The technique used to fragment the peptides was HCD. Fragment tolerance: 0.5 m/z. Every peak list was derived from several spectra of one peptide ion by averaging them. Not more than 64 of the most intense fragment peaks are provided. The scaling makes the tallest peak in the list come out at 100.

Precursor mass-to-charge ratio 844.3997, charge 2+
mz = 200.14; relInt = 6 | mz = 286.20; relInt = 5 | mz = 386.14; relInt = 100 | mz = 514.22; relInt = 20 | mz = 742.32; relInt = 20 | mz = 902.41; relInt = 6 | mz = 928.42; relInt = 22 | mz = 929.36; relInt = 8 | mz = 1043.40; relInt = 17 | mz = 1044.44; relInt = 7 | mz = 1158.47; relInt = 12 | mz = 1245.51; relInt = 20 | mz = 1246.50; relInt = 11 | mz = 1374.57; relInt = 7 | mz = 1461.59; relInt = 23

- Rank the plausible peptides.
  1. LLSESDDWDLQPGGR (confident)

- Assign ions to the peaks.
  286.20 [a3+], 386.14 [y4+], 514.22 [y5+], 742.32 [y7+], 928.42 [y8+], 929.36 [y8+ isotope], 1043.40 [y9+], 1044.44 [y9+ isotope], 1158.47 [y10+], 1245.51 [y11+], 1246.50 [y11+ isotope], 1374.57 [y12+], 1461.59 [y13+]

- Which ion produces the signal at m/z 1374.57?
  The ion observed at m/z 1374.57 is y12+. It represents the last 12 residues (ESDDWDLQPGGR), charge 1+.

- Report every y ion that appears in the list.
  y4, y5, y7, y8, y9, y10, y11, y12 and y13.

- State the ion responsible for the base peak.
  m/z 386.14 is identified as y4+, representing the last 4 residues (PGGR), charge 1+.